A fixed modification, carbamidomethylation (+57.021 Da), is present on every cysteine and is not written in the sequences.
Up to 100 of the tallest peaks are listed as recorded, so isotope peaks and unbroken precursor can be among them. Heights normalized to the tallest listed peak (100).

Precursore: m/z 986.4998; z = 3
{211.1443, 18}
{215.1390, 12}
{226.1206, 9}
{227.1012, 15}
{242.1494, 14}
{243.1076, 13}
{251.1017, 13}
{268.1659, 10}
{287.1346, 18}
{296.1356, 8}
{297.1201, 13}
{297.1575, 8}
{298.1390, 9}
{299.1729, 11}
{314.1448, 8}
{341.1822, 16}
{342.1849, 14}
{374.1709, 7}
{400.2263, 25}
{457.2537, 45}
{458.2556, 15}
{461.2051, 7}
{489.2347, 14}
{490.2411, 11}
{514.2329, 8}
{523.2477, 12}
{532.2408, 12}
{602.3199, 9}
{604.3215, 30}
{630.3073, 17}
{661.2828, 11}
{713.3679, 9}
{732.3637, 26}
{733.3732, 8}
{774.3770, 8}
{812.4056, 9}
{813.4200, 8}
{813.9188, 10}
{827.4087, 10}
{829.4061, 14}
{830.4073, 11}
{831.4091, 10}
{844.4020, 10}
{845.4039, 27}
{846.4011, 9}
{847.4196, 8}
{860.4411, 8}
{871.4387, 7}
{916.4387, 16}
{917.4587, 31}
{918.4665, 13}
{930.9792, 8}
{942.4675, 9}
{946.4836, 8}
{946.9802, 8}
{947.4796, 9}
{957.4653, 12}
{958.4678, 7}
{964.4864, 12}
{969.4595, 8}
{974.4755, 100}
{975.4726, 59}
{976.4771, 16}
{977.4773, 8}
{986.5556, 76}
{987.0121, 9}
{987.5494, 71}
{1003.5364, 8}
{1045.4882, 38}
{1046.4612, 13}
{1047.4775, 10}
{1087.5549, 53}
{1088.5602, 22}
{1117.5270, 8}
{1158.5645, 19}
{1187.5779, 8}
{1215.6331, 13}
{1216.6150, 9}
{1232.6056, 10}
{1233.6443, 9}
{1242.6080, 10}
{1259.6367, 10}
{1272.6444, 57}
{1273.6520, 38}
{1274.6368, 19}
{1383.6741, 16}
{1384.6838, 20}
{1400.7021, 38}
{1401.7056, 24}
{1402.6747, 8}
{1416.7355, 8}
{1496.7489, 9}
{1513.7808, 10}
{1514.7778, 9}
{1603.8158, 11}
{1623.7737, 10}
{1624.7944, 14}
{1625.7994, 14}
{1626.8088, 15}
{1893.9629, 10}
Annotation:
400.23: y3 +PQR
457.25: y4 +G
604.32: y5 +F
860.44: y7 +QQ
917.46: y8 +G
974.48: y9 +G
1087.55: y10 +L
1215.63: y11 +Q
1272.64: y12 +G
1400.70: y13 +Q
1513.78: y14 +I
298.14: b3 +APE
532.24: b5 +FS
845.40: b8 +AEL
916.44: b9 +A
1045.49: b10 +E
1158.56: b11 +L
1259.64: b12 +T
957.47: y9-NH3
1383.67: y13-NH3
1496.75: y14-NH3
1624.79: y15-NH3
514.23: b5-H2O
827.41: b8-H2O
215.14: internal LT
226.12: internal PQ
227.10: internal PE
242.15: internal QI
243.11: internal GGQ
287.13: internal TGQ
299.17: internal GQI
314.14: internal QGQ
374.17: internal PEF
461.21: internal PEFS
661.28: internal PEFSAE
458.26: y4 isotope
846.40: b8 isotope
918.47: y8 isotope
958.47: y9-NH3 isotope
975.47: y9 isotope
976.48: y9 2nd isotope
977.48: y9 3rd isotope
1088.56: y10 isotope
1273.65: y12 isotope
1384.68: y13-NH3 isotope
1401.71: y13 isotope
1514.78: y14 isotope
1625.80: y15-NH3 isotope
1626.81: y15-NH3 2nd isotope
Sequences that fit: {"APEFSAELAELTGQIQGQLGGQQFGPQR": 0.99}
Calculated monoisotopic mass: 2956.4679 Da
Matched intensity: 60%
Protein: Heat-inducible transcription repressor HrcA (hrcA, Q1LPP0)
Residues: 86-113
Protein's organism: Cupriavidus metallidurans
Neutral mass: 2956.478 Da

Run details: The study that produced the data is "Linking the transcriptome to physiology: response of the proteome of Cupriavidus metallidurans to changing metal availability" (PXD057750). Taxon: Cupriavidus metallidurans CH34. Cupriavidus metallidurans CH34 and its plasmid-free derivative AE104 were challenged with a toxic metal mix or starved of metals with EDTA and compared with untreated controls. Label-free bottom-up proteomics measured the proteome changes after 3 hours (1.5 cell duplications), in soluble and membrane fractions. The digest was prepared with trypsin. The instrument was Orbitrap Exploris 480, and the fragmentation method was HCD.